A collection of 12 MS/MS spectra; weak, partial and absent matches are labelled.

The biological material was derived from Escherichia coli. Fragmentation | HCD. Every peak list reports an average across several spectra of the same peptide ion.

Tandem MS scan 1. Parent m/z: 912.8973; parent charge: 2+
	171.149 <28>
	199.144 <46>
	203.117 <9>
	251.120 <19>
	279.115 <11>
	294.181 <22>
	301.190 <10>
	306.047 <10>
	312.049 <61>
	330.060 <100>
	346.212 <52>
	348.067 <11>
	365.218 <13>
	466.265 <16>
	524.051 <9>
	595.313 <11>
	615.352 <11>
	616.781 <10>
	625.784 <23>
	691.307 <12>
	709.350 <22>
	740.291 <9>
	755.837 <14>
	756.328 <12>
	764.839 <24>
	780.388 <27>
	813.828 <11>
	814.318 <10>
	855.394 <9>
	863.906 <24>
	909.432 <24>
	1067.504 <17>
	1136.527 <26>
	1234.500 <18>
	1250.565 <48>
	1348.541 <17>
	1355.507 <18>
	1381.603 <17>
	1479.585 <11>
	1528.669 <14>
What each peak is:
294.181 y2 +FK
365.218 y3 +A
466.265 y4 +T
595.313 y5 +E
709.350 y6 +N
780.388 y7 +A
909.432 y8 +E
1067.504 y10 +GT
1234.500 y11 +S(ph)
1348.541 y12 +N
1479.585 y13 +M
740.291 y13²⁺
813.828 y14²⁺ +F
199.144 b2 +VV
346.212 b3 +F
1136.527 y11-H3PO4
1250.565 y12-H3PO4
625.784 y12-H3PO4²⁺
1381.603 y13-H3PO4
691.307 y13-H3PO4²⁺
1528.669 y14-H3PO4
764.839 y14-H3PO4²⁺
171.149 a2
863.906 parent-H3PO4²⁺
251.120 FM-CO internal
279.115 FM internal
814.318 y14²⁺ M+1
Matches: {"VVFMNS(ph)GTEANETAFK": "98%"}
Calculated mass: 1823.7801 Da | Bonds covered: 12 of 15

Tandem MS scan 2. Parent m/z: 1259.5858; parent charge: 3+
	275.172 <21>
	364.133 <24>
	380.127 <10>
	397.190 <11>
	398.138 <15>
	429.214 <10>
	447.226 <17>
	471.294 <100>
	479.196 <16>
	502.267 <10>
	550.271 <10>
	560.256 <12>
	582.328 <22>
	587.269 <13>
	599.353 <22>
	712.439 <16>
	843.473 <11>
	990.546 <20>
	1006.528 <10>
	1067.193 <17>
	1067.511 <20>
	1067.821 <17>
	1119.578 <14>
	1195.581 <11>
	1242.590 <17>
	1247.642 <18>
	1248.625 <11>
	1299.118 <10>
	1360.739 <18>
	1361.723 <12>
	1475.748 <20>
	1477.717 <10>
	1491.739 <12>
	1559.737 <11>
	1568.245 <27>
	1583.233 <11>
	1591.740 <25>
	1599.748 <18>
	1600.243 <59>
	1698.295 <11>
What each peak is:
275.172 y3 +GAK
471.294 y5 +PV
599.353 y6 +Q
712.439 y7 +I
843.473 y8 +M
990.546 y9 +F
1119.578 y10 +E
1247.642 y11 +Q
1360.739 y12 +I
1475.748 y13 +D
1242.590 y23²⁺
1299.118 y24²⁺ +I
1600.243 y29²⁺
1698.295 y31²⁺ +PV
479.196 b4
582.328 y6-NH3
1568.245 y29-CH4SO²⁺
1591.740 y29-NH3²⁺
364.133 b3-H2O
560.256 b5-H2O
1361.723 y12 M+1
Matches: {"YSMPVPMM(ox)NIIN(deam)GGEHADNNVDIQEFMIQPVGAK": "65%", "YSMPVPMM(ox)NIINGGEHADN(deam)NVDIQEFMIQPVGAK": "15%", "YSMPVPMM(ox)NIINGGEHADNN(deam)VDIQEFMIQPVGAK": "10%"}
Too few site-determining ions to place the modification firmly.

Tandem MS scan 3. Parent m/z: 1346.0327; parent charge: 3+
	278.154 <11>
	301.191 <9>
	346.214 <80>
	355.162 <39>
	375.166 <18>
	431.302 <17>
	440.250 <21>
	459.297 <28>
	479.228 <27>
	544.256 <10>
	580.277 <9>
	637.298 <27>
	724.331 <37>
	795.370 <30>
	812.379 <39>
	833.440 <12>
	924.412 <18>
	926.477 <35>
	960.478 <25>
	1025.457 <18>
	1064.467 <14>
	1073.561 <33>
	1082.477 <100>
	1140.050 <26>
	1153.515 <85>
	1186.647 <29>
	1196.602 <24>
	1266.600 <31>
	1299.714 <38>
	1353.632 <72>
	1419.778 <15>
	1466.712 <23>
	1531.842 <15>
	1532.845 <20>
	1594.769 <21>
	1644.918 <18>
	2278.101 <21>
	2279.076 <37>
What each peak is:
278.154 y2 +MK
479.228 y4 +SN
580.277 y5 +T
637.298 y6 +G
724.331 y7 +S
795.370 y8 +A
924.412 y9 +E
1025.457 y10 +T
1082.477 y11 +G
1153.515 y12 +A
1266.600 y13 +L
1353.632 y14 +S
1466.712 y15 +I
2279.076 y23
1140.050 y23²⁺
346.214 b3 +VVF
459.297 b4 +I
1531.842 b14
1644.918 b15 +I
375.166 y3-NH3
1064.467 y11-H2O
431.302 a4
355.162 PAAD internal
1532.845 b14 M+1
Matches: {"VVFIPNYSVSLAQLIIPAADLSEQ(deam)ISLAGTEASGTSNMK": "75%", "VVFIPN(deam)YSVSLAQLIIPAADLSEQISLAGTEASGTSNMK": "20%", "VVFIPNYSVSLAQ(deam)LIIPAADLSEQISLAGTEASGTSNMK": "5%"}
Too few site-determining ions to place the modification firmly.

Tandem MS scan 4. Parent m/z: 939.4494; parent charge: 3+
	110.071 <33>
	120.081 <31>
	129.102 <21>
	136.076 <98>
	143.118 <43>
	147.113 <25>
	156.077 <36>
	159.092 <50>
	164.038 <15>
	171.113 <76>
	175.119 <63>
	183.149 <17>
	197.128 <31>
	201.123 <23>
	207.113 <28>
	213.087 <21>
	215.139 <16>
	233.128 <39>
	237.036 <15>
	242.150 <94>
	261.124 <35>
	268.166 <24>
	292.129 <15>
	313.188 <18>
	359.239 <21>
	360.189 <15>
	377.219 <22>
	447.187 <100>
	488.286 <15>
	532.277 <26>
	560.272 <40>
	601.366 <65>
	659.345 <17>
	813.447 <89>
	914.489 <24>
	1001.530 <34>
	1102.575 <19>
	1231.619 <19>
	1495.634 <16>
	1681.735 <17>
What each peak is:
175.119 y1 +R
359.239 y3 +LA
488.286 y4 +E
601.366 y5 +L
813.447 y7 +PD
914.489 y8 +T
1001.530 y9 +S
1102.575 y10 +T
1231.619 y11 +E
171.113 b2 +GL
242.150 b3 +A
143.118 a2
213.087 PD internal
233.128 PY-CO internal
261.124 PY internal
447.187 PYAD internal
560.272 PYADL internal
659.345 PYADLV internal
136.076 Y immonium
159.092 W immonium
Matches: {"GLAYAPYADLVWC(hex)ETSTPDLELAR": "90%"}
Calculated mass: 2815.3262 Da | Bonds covered: 11 of 23

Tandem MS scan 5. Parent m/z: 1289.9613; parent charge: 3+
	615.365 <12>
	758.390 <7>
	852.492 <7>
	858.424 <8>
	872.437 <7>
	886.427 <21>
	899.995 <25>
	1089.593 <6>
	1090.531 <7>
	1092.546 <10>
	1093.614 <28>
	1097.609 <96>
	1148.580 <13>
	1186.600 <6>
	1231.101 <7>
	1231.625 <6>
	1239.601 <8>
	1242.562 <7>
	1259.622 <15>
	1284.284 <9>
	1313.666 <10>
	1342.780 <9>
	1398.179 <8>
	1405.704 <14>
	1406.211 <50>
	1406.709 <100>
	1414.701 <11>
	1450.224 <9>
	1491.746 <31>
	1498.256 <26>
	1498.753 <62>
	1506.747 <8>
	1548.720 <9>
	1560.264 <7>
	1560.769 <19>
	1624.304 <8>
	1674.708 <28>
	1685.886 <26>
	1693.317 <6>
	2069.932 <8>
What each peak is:
615.365 y11²⁺
899.995 y16²⁺
1097.609 y20²⁺
1313.666 y24²⁺
1491.746 y28²⁺
1560.264 y29²⁺ +H
1624.304 y31²⁺ +GA
1148.580 y33³⁺ +PV
1186.600 y34³⁺ +N
886.427 b8
1242.562 b12
1674.708 b16
2069.932 b20
858.424 a8
1284.284 parent-NH3³⁺
1560.769 y29²⁺ M+1
Matches: {"YFNPVGAHPSGDMGEDPQGIPNNLMPYIAQVAVGRR": "60%", "something else": "40%"}

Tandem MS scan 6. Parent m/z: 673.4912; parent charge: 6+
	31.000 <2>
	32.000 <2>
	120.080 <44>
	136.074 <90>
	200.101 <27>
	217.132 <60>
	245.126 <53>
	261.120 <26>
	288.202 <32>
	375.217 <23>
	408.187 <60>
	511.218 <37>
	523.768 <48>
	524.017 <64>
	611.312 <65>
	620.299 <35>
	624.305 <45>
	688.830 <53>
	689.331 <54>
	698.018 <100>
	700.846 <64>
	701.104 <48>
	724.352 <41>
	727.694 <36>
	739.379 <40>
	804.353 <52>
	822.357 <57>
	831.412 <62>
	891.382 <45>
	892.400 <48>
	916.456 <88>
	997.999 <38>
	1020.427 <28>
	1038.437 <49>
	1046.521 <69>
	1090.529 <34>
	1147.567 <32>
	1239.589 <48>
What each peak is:
288.202 y2 +LR
739.379 y6
1239.589 y11
620.299 y11²⁺
688.830 y12²⁺ +H
724.352 y13²⁺ +A
831.412 y15²⁺ +TL
916.456 y17²⁺ +GI
611.312 y17³⁺
997.999 y18²⁺ +Y
1046.521 y19²⁺ +P
698.018 y19³⁺
261.120 b2 +YP
822.357 b9
1038.437 b11 +SE
804.353 b9-H2O
891.382 b10-H2O
1020.427 b11-H2O
200.101 AQ internal
217.132 PF-CO internal
245.126 PF internal
408.187 PFY internal
120.080 F immonium
136.074 Y immonium
689.331 y12²⁺ M+1
892.400 b10-H2O M+1
Matches: {"YPTAGSSSASEAQPFYVNSPYGITLAHN(deam)GNLTNAHELR": "70%", "YPTAGSSSASEAQPFYVNSPYGITLAHNGN(deam)LTNAHELR": "20%", "something else": "10%"}
Too few site-determining ions to place the modification firmly.

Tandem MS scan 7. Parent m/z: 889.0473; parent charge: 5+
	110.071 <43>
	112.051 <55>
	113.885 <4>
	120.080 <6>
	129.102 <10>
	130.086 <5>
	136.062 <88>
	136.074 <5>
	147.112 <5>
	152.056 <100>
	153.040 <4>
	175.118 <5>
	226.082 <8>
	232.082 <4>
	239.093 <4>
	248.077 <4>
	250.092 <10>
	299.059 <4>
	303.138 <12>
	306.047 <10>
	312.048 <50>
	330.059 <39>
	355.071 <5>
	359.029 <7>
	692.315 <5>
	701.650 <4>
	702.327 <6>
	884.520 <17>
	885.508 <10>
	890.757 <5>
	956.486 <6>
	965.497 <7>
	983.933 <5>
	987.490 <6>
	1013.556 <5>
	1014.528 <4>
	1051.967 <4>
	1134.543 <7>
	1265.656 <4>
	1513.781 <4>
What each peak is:
147.112 y1 +K
884.520 y7
1013.556 y8 +E
1014.528 y17²⁺
1051.967 b19²⁺
701.650 b19³⁺
129.102 y1-H2O
130.086 y1-NH3
956.486 y16-NH3²⁺
110.071 H immonium
Matches: {"WATHGEPSEVNAHPHVSEHIVVVHN(deam)GIIENHEPLREELK": "35%", "WATHGEPSEVNAHPHVSEHIVVVHNGIIEN(deam)HEPLREELK": "20%", "WATHGEPSEVN(deam)AHPHVSEHIVVVHNGIIENHEPLREELK": "5%", "something else": "40%"}
Too few site-determining ions to place the modification firmly.

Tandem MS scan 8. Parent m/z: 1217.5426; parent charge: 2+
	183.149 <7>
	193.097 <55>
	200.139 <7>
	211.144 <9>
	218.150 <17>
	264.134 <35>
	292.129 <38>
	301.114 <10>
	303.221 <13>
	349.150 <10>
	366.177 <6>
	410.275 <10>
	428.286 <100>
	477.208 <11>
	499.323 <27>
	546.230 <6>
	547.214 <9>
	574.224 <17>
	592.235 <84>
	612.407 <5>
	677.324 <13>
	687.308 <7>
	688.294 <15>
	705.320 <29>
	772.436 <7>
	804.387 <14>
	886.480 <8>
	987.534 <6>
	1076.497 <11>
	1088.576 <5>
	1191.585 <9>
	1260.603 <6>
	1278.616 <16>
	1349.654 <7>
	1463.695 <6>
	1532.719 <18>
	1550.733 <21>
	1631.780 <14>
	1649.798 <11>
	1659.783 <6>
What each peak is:
218.150 y2 +AK
428.286 y4 +PL
499.323 y5 +A
612.407 y6 +L
772.436 y7 +C(cam)
886.480 y8 +N
987.534 y9 +T
1088.576 y10 +T
292.129 b3 +YAG
200.139 y2-H2O
410.275 y4-H2O
264.134 a3
301.114 GQD internal
Matches: {"YAGQDIVSNAS(ph)C(cam)TTNC(cam)LAPLAK": "60%", "YAGQDIVS(ph)NASC(cam)TTNC(cam)LAPLAK": "25%", "something else": "15%"}
Too few site-determining ions to place the modification firmly.

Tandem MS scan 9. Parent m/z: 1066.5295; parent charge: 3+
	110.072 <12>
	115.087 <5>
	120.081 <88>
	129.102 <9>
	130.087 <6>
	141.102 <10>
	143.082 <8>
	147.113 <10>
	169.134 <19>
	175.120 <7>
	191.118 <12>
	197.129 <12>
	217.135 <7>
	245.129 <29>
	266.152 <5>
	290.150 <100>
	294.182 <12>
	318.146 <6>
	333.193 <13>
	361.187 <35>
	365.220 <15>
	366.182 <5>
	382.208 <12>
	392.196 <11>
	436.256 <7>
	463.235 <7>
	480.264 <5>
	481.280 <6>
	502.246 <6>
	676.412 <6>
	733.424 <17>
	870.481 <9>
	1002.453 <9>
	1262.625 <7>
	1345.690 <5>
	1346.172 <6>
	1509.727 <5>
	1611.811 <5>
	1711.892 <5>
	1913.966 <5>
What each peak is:
147.113 y1 +K
294.182 y2 +F
365.220 y3 +A
733.424 y7
870.481 y8 +H
143.082 b2 +AA
290.150 b3 +F
361.187 b4 +A
129.102 y1-H2O
130.087 y1-NH3
115.087 a2
333.193 a4
169.134 PV-CO internal
197.129 PV internal
217.135 FP-CO internal
245.129 FP internal
266.152 PAP internal
366.182 FAF internal
382.208 PVAN internal
436.256 PAPVA internal
463.235 FAFP internal
481.280 PVANV internal
110.072 H immonium
120.081 F immonium
Matches: {"AAFAFPAPVANVESDVGC(cam)LELFHGPTLAFK with a sodium ion in place of a proton (+21.982 Da) (unlocalised)": "90%"}

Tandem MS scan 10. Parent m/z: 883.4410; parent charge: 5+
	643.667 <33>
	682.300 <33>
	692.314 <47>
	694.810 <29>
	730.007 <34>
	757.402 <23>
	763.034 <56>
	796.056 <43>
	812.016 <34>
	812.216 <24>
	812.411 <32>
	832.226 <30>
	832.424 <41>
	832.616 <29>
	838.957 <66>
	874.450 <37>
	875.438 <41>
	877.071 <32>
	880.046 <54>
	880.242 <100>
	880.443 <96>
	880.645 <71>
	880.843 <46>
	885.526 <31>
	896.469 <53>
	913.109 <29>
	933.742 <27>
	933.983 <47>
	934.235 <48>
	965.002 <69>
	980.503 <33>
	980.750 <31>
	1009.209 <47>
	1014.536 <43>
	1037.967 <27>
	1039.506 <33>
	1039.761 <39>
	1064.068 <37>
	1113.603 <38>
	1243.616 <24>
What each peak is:
838.957 y14²⁺
896.469 y15²⁺ +N(deam)
965.002 y16²⁺ +H
643.667 y16³⁺
1014.536 y17²⁺ +V
1064.068 y18²⁺ +V
1113.603 y19²⁺ +V
1009.209 y26³⁺
682.300 b6
694.810 b13²⁺
1037.967 b19²⁺
692.314 b19³⁺
730.007 b20³⁺ +I
763.034 b21³⁺ +V
796.056 b22³⁺ +V
913.109 b25³⁺ +VHN(deam)
880.046 parent-NH3⁵⁺
880.242 parent-NH3⁵⁺ M+1
880.443 parent-NH3⁵⁺ M+2
880.645 parent-NH3⁵⁺ M+3
Matches: {"WATHGEPSEANAHPHVSEHIVVVHN(deam)GIIENHEPLREELK": "55%", "something else": "45%"}

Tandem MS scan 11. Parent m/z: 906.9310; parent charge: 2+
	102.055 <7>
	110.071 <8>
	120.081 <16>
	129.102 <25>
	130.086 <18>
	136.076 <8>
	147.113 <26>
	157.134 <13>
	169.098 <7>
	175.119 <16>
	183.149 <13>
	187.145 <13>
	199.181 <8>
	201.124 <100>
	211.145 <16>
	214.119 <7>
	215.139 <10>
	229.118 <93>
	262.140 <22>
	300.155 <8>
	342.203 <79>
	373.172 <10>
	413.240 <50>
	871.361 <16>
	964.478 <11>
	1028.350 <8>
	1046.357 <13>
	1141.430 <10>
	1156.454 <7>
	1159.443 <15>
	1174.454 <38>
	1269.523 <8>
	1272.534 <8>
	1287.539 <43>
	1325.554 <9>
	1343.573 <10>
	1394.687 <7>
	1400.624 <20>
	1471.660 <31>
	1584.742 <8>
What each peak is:
147.113 y1 +K
262.140 y2 +D
871.361 y7
1174.454 y10 +GMD
1287.539 y11 +L
1400.624 y12 +I
1471.660 y13 +A
1584.742 y14 +I
229.118 b2 +DI
342.203 b3 +I
413.240 b4 +A
129.102 y1-H2O
130.086 y1-NH3
373.172 y3-H2O
1156.454 y10-H2O
1269.523 y11-H2O
201.124 a2
102.055 E immonium
Matches: {"DIIAILGMDELSEEDK, carrying a sodium ion in place of a proton (+21.982 Da) at an undetermined site": "99%"}

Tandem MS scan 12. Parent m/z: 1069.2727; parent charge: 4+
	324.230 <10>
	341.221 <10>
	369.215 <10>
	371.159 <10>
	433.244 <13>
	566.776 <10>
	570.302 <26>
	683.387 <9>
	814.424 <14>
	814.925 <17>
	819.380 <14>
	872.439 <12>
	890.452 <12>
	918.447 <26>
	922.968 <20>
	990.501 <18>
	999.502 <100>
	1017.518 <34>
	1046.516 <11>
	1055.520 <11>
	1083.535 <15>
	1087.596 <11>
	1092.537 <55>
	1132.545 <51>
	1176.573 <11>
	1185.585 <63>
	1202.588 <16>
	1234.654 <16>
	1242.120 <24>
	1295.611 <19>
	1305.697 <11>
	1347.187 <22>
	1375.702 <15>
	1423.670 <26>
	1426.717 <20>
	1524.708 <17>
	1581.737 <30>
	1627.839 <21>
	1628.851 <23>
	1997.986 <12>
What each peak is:
433.244 y4
570.302 y5 +H
683.387 y6 +I
1087.596 y9 +YQL
1305.697 y11 +AF
1627.839 y14 +GQH
814.424 y14²⁺
1997.986 y18
999.502 y18²⁺
1092.537 y20²⁺ +GE
1185.585 y21²⁺ +W
1242.120 y22²⁺ +I
1347.187 y24²⁺ +PI
1375.702 y25²⁺ +G
819.380 b7
918.447 b8 +V
1017.518 b9 +V
1132.545 b10 +D
566.776 b10²⁺
1295.611 b11 +Y
1423.670 b12 +Q
1524.708 b13 +T
1581.737 b14 +G
1055.520 y19-NH3²⁺
1083.535 y20-H2O²⁺
1176.573 y21-H2O²⁺
890.452 a8
324.230 PII internal
369.215 TGPI internal
371.159 PGTN(deam) internal
814.925 y14²⁺ M+1
1628.851 y14 M+1
Matches: {"YVDRNGNVVDYQTGPIIWGEPGTN(deam)GQHAFYQLIHQGTK": "99%"}
Calculated mass: 4273.0617 Da | Bonds covered: 18 of 37